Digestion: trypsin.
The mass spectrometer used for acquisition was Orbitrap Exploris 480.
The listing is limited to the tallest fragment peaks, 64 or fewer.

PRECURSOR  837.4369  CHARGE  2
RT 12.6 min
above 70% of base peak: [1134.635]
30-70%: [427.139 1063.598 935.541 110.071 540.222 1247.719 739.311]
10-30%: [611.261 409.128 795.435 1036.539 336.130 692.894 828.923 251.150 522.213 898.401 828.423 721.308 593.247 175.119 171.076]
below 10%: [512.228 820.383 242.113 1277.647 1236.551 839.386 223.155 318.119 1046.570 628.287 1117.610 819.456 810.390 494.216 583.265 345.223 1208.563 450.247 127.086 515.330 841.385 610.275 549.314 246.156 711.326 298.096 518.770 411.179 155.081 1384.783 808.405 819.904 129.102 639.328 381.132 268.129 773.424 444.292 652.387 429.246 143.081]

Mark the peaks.
175.119 y1+; 246.156 y2+; 345.223 y3+; 444.292 y4+; 515.330 y5+; 652.387 y6+; 935.541 y9+; 1063.598 y10+; 1134.635 y11+; 1247.719 y12+; 1384.783 y13+; 692.894 y13++; 427.139 b3+; 540.222 b4+; 611.261 b5+; 739.311 b6+; 1046.570 y10-NH3+; 1117.610 y11-NH3+; 409.128 b3-H2O+; 522.213 b4-H2O+; 593.247 b5-H2O+; 721.308 b6-H2O+; 820.383 b7-H2O+; 411.179 b7-NH3++; 512.228 a4+; 583.265 a5+; 711.326 a6+; 828.423 precursor-H2O++; 828.923 precursor-NH3++; 223.155 internal HL-CO; 251.150 internal HL; 298.096 internal C[Carbamidomethyl]H; 450.247 internal HLAQ; 110.071 imm(H)

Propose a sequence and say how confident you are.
{"EC[Carbamidomethyl]HLAQVPSHAVVAR": 0.90}

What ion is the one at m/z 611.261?
It is b5+ at m/z 611.261: the first 5 residues (ECHLA), charge 1+.

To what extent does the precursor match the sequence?
m/z (calc) = 837.4307; error = +7.5 ppm.

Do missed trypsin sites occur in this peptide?
It has none.

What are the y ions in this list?
y1, y2, y3, y4, y5, y6, y9, y10, y11, y12 and y13.